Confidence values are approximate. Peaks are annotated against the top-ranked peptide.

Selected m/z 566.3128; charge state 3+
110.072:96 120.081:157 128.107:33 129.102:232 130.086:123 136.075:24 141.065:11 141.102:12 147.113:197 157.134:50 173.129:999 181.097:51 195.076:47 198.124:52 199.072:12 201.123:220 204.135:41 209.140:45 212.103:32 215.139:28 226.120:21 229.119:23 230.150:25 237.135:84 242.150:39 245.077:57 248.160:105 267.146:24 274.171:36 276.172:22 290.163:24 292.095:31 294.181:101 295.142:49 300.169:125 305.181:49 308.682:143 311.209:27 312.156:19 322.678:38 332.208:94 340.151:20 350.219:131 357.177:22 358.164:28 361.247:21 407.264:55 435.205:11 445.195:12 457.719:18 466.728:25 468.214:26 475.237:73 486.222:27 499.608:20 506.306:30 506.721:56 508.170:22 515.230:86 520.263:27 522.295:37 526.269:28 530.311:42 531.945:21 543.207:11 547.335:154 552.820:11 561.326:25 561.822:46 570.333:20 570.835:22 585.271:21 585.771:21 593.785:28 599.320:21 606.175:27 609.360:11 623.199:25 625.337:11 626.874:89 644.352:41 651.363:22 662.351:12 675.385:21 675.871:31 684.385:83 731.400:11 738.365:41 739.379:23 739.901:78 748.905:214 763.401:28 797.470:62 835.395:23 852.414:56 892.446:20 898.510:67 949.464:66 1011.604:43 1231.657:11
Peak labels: [(110.072, "imm H"), (129.102, "y1-H2O"), (130.086, "y1-NH3"), (147.113, "y1"), (173.129, "a2"), (201.123, "b2"), (215.139, "internal-LT"), (229.119, "internal-DL"), (230.150, "y2-H2O"), (242.150, "internal-LQ"), (245.077, "internal-ED"), (248.160, "y2"), (312.156, "b3-H2O"), (340.151, "internal-LED-H2O"), (357.177, "internal-DLQ"), (358.164, "internal-LED"), (361.247, "y3"), (445.195, "b4"), (486.222, "internal-EDLQ"), (499.608, "y12 3+"), (506.306, "y8 2+"), (561.326, "y9-H2O 2+"), (561.822, "y9-NH3 2+"), (570.333, "y9 2+"), (570.835, "y9 2+ M+1"), (626.874, "y10 2+"), (675.385, "y11-H2O 2+"), (675.871, "y11-NH3 2+"), (684.385, "y11 2+"), (739.901, "y12-H2O 2+"), (748.905, "y12 2+"), (797.470, "y6"), (898.510, "y7"), (1011.604, "y8")]
Proposed peptide: SLEDLQLTH(cam)NKITK
Probability correct: 60%
Also possible: SLEDLQLTHNK(cam)ITK - 15%; anything else - 25%

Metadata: Species of origin: Homo sapiens. The study asks which proteins glioblastoma cells secrete under hypoxia in a PERK-dependent way. Conditioned serum-free media from LN308 cells were collected after 72 h under hypoxia or normoxia, with or without the PERK inhibitor GSK2606414, and analysed by label-free shotgun proteomics. Sample details: strain: LN308 glioblastoma cell line; material: conditioned medium (secretome); medium: serum-free DMEM; extract: ethanol-precipitated proteins, tryptic digest. The peptides come from proteins digested with trypsin. Mass spectrometer Q Exactive, fragmentation HCD.